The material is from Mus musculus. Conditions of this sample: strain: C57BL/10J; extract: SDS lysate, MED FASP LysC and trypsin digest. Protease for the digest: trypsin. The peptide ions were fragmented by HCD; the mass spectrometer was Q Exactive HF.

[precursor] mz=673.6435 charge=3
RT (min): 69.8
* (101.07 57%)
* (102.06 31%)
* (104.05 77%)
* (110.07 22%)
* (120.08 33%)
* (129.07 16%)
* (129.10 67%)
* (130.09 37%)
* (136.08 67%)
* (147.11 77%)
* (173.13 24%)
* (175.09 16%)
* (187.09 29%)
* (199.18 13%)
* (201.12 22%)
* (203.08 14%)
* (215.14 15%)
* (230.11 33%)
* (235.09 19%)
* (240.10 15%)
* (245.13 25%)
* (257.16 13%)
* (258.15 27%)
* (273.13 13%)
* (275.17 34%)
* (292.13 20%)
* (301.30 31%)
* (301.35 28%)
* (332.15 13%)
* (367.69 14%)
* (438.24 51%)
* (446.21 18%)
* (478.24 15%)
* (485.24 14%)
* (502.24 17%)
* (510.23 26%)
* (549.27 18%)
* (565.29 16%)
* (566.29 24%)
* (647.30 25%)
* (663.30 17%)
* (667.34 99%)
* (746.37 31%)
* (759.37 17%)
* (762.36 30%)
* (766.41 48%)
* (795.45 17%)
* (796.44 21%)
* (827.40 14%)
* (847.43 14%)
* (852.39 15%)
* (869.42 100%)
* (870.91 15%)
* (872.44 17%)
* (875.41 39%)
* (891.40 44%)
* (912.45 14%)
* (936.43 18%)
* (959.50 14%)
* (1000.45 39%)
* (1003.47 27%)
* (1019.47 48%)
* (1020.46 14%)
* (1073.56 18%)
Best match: M(+15.99)MERVVEQMCVTQYQK
How sure: moderate
Competing matches: MM(+15.99)ERVVEQMCVTQYQK [very low]
Positional isomers that this scan does not fully resolve.
Precursor neutral mass: 2017.909 Da
Fragment matches for the leading candidate: 101.07 Q immonium, 102.06 E immonium, 104.05 M immonium, 129.10 y1-H2O, 130.09 y1-NH3, 136.08 Y immonium, 147.11 y1, 173.13 internal-VT-CO, 175.09 internal-CV-CO, 201.12 internal-VT, 203.08 internal-CV, 230.11 internal-TQ, 257.16 y2-H2O, 258.15 y2-NH3, 275.17 y2, 292.13 internal-QY, 332.15 b5++, 438.24 y3, 446.21 b7++, 510.23 b8++, 549.27 y4-NH3, 566.29 y4, 663.30 b5, 667.34 y5, 762.36 b6, 766.41 y6, 852.39 y7-NH3, 869.42 y7, 870.91 y14++, 891.40 b7, 936.43 y15++, 1000.45 y8, 1019.47 b8